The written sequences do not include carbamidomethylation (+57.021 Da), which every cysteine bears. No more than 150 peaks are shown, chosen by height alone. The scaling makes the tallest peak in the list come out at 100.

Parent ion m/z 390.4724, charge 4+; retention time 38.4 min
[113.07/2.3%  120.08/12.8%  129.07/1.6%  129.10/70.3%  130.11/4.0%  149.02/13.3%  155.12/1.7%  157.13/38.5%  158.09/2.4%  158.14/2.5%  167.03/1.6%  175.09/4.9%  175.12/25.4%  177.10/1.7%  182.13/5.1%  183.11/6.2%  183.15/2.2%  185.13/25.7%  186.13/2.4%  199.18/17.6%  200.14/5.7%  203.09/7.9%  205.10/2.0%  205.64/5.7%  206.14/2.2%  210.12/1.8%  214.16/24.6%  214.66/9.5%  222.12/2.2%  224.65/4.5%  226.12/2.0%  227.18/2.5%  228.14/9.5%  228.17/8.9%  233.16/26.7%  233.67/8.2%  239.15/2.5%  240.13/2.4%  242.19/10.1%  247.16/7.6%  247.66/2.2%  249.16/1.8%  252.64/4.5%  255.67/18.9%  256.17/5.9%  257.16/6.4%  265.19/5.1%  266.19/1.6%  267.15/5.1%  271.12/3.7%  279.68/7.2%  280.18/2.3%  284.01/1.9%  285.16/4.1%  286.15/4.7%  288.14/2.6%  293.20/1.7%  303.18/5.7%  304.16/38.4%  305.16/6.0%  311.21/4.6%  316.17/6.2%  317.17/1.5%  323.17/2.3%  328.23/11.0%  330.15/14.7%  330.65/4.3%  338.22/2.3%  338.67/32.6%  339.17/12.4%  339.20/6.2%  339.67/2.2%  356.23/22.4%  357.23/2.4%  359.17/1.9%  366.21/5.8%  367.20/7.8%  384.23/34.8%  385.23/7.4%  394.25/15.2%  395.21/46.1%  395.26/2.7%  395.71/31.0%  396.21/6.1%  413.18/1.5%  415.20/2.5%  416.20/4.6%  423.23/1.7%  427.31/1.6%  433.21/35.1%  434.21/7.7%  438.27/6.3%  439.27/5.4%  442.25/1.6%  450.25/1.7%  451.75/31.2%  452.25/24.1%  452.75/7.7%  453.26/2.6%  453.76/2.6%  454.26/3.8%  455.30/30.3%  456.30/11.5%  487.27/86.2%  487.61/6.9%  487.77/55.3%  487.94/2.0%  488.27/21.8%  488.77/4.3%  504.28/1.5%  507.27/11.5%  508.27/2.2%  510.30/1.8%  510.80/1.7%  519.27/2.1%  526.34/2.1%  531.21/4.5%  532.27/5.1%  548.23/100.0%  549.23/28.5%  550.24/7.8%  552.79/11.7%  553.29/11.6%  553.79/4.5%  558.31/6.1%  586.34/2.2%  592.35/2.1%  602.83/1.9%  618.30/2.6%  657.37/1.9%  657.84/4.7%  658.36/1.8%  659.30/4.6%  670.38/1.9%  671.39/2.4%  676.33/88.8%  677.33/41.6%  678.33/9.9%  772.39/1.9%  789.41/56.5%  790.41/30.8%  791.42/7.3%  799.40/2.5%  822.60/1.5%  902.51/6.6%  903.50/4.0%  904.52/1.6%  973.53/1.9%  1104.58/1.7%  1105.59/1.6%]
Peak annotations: y1 175.12, y2 304.16, y3 433.21, y4 548.23, y5 676.33, y5++ 338.67, y6 789.41, y6++ 395.21, y7++ 451.75, y8 973.53, y8++ 487.27, y9 1104.58, y9++ 552.79, b2 228.17, b3 356.23, b4 455.30, b5 586.34, b6 657.37, y1-NH3 158.09, y2-H2O 286.15, y3-H2O 415.20, y4-NH3 531.21, y5-NH3 659.30, y5-NH3++ 330.15, y11-NH3++ 657.84, b3-H2O 338.22, b3-NH3 339.20, b4-NH3 438.27, b5-NH3++ 285.16, a3 328.23, a4 427.31, int(AL-CO) 157.13, int(MA-CO) 175.09, int(AL) 185.13, int(LL-CO) 199.18, int(QV-CO) 200.14, int(MA) 203.09, int(LL) 227.18, int(QV) 228.14, int(LK) 242.19, int(KQ) 257.16, int(MAL) 316.17, int(QVM) 359.17, int(AL-CO) isotope 158.14, int(AL) isotope 186.13, y2 isotope 305.16, y5-NH3++ isotope 330.65, y5++ isotope 339.17, y5++ 2nd isotope 339.67, b3 isotope 357.23, y6++ isotope 395.71, y6++ 2nd isotope 396.21, y3 isotope 434.21, y7++ isotope 452.25, y7++ 2nd isotope 452.75, y7++ 3rd isotope 453.26, b4 isotope 456.30, y8++ isotope 487.77, y8++ 2nd isotope 488.27, y8++ 3rd isotope 488.77, y4 isotope 549.23, y4 2nd isotope 550.24, y9++ isotope 553.29, y9++ 2nd isotope 553.79, y5 isotope 677.33, y5 2nd isotope 678.33, y6 isotope 790.41, y9 isotope 1105.59
Peptide call: VKQVMALLKDEER
Match probability: 99%
Alternatives: none
Formula: C67H119N19O21S; Calculated monoisotopic mass: 1557.8549 Da; Error: +3.6 ppm; Bonds covered: 11 of 12; Source protein: Epsin-3 (EPN3, Q9H201); Location: 127-139; Organism: Homo sapiens; Residues the ladder does not order: V1-K2

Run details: The specimen is from Homo sapiens. Cleavage enzyme: trypsin. MS/MS fragmentation: HCD.